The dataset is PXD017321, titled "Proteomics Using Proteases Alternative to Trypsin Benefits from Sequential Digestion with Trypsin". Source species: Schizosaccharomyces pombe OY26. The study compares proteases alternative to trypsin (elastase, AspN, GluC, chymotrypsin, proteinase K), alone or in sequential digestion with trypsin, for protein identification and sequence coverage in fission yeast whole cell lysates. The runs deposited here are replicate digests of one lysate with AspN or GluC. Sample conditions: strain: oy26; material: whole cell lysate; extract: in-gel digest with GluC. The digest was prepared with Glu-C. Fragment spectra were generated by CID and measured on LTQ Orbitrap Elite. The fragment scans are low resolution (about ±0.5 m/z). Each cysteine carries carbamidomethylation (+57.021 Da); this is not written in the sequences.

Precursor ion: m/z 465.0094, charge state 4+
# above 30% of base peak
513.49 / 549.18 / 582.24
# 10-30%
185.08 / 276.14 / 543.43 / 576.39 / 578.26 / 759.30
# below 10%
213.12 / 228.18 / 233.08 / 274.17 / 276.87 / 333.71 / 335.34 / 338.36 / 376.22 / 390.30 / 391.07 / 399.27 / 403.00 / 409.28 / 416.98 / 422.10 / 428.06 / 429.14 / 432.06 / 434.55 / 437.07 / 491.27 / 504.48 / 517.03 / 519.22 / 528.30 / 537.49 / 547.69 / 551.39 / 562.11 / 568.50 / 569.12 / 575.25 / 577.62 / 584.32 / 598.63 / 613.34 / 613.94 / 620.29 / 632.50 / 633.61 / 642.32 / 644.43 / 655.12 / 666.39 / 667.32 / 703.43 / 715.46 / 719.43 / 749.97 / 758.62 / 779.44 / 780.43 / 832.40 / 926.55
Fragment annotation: 549.18 y14^3+ | 582.24 y15^3+ | 513.49 y8^2+ | 578.26 y9^2+ | 759.30 y13^2+ | 276.14 y2 | 576.39 y15-18^3+ or y15-17^3+ | 185.08 a2 | 666.39 y5 | 642.32 y11^2+ | 569.12 y9-18^2+ | 779.44 y6 | 632.50 b6 | 613.34 y10^2+ | 551.39 y4 | 703.43 b7 | 213.12 b2 | 832.40 b8 | 715.46 y12^2+ | 667.32 y5 M+1 | 926.55 y7 | 633.61 b6 M+1 | 780.43 y6 M+1
Plausible peptides:
- LVKSFGAEVFLDFKKE (secure)
PTMs: none
Monoisotopic mass: 1856.0084 Da
Explained intensity: 69%
Backbone bonds with an ion: 13 of 15
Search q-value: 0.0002
Protein match: Alcohol dehydrogenase (adh1, P00332)
Taxon: Schizosaccharomyces pombe
Precursor neutral mass: 1856.008 Da
Order not fixed by the main ion series: F13-K14, K15-E16